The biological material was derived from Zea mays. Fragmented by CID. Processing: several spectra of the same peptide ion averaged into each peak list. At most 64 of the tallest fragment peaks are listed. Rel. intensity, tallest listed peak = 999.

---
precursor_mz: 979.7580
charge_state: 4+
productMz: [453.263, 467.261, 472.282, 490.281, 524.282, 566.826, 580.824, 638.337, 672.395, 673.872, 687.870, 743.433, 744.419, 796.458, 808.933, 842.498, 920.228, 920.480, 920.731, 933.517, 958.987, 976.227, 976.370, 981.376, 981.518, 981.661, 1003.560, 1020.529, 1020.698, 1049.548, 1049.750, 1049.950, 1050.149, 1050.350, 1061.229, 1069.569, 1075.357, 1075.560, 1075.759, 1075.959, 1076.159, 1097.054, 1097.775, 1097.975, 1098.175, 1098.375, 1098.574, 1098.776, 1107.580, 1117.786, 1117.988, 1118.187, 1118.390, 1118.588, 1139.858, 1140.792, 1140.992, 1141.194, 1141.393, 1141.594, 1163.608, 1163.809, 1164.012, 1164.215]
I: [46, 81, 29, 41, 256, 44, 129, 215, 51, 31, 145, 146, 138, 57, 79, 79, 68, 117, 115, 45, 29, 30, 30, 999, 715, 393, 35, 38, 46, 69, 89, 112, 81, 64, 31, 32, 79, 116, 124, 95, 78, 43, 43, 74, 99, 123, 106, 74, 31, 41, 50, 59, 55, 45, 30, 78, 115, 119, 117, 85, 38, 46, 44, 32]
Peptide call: IQVRLGEHNIDVLEGNEQFINAAKIITHPNFNGNT (0.90)
PTMs: none
Backbone bonds with an ion: 9 of 34
Order not fixed by the main ion series: I1-E7, G15-E17, Q18-T35
Labelled peaks: {"467.26": "b8++", "524.28": "b9++", "580.82": "b10++", "638.34": "b11++", "687.87": "b12++", "744.42": "b13++", "796.46": "b7", "808.93": "b14++", "933.52": "b8", "958.99": "b17++"}